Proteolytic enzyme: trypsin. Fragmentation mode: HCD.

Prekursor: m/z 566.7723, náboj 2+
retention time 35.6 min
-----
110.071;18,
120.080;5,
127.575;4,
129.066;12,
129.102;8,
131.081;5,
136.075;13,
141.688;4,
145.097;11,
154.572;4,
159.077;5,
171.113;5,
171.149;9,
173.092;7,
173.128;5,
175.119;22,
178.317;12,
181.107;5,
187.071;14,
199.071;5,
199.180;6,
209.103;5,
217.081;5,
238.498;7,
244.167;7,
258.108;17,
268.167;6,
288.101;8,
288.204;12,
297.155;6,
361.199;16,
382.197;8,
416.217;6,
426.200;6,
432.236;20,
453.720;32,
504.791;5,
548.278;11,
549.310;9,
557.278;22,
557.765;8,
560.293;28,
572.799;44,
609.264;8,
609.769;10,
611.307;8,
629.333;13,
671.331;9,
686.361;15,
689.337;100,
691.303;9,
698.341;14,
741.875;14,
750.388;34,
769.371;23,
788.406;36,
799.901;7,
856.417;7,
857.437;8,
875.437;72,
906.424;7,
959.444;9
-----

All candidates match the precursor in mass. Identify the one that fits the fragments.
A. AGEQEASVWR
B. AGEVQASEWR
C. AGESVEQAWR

C, sequence AGESVEQAWR. Matches (b and y ions) = 5 for A, 5 for B and 9 for C.

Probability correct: 99%
Peaks accounted for: 175.119 = y1 +R, 361.199 = y2 +W, 432.236 = y3 +A, 560.293 = y4 +Q, 689.337 = y5 +E, 788.406 = y6 +V, 875.437 = y7 +S, 129.066 = b2 +AG, 258.108 = b3 +E, 671.331 = y5-18, 426.200 = b5-18, 557.765 = prec-18^2, 159.077 = int. GE-28, 187.071 = int. GE, 199.071 = int. ES-18, 217.081 = int. ES